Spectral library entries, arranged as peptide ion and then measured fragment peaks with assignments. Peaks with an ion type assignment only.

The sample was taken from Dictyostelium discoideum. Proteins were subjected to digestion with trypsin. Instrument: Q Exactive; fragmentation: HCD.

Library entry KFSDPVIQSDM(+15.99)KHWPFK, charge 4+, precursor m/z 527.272
147.113: 18 [y1]
159.092: 22 [W immonium]
169.134: 70 [int PV-CO]
197.129: 35 [int PV]
217.135: 22 [int PF-CO]
245.129: 10 [int PF]
276.172: 9 [b2]
294.182: 23 [y2]
391.236: 80 [y3]
478.232: 100 [b4]
575.286: 33 [b5]
577.310: 30 [y4]
651.312: 19 [y10-H2O²⁺]
651.803: 37 [y10-NH3²⁺]
674.351: 82 [b6]
684.862: 8 [y11-CH4SO²⁺]
716.851: 17 [y11²⁺]
1191.565: 10 [y9]
Estimated probability: 0.99

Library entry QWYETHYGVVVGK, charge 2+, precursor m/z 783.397
110.072: 22 [H immonium]
129.103: 38 [y1-H2O]
130.087: 18 [y1-NH3]
136.076: 49 [Y immonium]
147.113: 28 [y1]
186.124: 23 [y2-H2O]
204.135: 100 [y2]
287.151: 57 [a2]
297.136: 25 [b2-H2O]
303.204: 57 [y3]
315.146: 20 [b2]
402.271: 18 [y4]
524.220: 15 [b8-H2O²⁺]
558.363: 26 [y6]
573.756: 25 [b9-H2O²⁺]
623.289: 18 [b10-H2O²⁺]
721.424: 18 [y7]
774.387: 39 [prec-H2O²⁺]
774.884: 57 [prec-NH3²⁺]
828.340: 24 [b6-NH3]
858.489: 22 [y8]
959.530: 22 [y9]
991.406: 15 [b7-NH3]
1048.421: 21 [b8-NH3]
1088.576: 13 [y10]
1146.499: 15 [b9-H2O]
1147.491: 39 [b9-NH3]
1246.566: 24 [b10-NH3]
Estimated probability: 0.99